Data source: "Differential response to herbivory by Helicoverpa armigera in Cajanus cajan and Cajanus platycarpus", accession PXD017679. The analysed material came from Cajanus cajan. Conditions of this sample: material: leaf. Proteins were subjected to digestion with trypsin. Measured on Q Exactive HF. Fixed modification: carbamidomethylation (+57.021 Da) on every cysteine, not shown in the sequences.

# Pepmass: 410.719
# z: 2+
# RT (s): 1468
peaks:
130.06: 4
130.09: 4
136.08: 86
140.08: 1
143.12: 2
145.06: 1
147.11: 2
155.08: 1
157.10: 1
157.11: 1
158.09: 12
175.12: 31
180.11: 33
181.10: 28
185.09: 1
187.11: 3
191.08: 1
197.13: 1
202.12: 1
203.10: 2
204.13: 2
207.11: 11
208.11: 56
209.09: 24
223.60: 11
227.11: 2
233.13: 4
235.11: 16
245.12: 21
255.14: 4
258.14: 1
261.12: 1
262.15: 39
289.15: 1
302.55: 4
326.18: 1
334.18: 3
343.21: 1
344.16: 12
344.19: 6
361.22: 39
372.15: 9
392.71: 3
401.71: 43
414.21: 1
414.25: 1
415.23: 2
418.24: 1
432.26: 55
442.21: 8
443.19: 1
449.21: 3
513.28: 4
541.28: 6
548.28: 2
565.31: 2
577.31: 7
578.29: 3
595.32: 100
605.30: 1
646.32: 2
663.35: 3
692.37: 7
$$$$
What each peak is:
175.12 → y1 +R
262.15 → y2 +S
361.22 → y3 +V
432.26 → y4 +A
595.32 → y5 +Y
692.37 → y6 +P
646.32 → b6
157.11 → y1-H2O
158.09 → y1-NH3
245.12 → y2-NH3
343.21 → y3-H2O
344.19 → y3-NH3
414.25 → y4-H2O
415.23 → y4-NH3
577.31 → y5-H2O
578.29 → y5-NH3
289.15 → y5-H2O++
208.11 → b2-H2O
209.09 → b2-NH3
372.15 → b3-NH3
442.21 → b4-H2O
443.19 → b4-NH3
541.28 → b5-H2O
401.71 → prec-H2O++
187.11 → internal VS
207.11 → internal YA-CO
233.13 → internal PY-CO
235.11 → internal YA
258.14 → internal AVS
261.12 → internal PY
334.18 → internal YAV
136.08 → immonium Y
Possible peptides:
  QPYAVSR [0.99]
Calculated monoisotopic mass: 819.4239 Da
Bonds covered: 6 of 6
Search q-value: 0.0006
Source protein: 60S ribosomal protein L4-1 (KK1_003324, A0A151SQG5)
Residues: 52-58
Organism: Cajanus cajan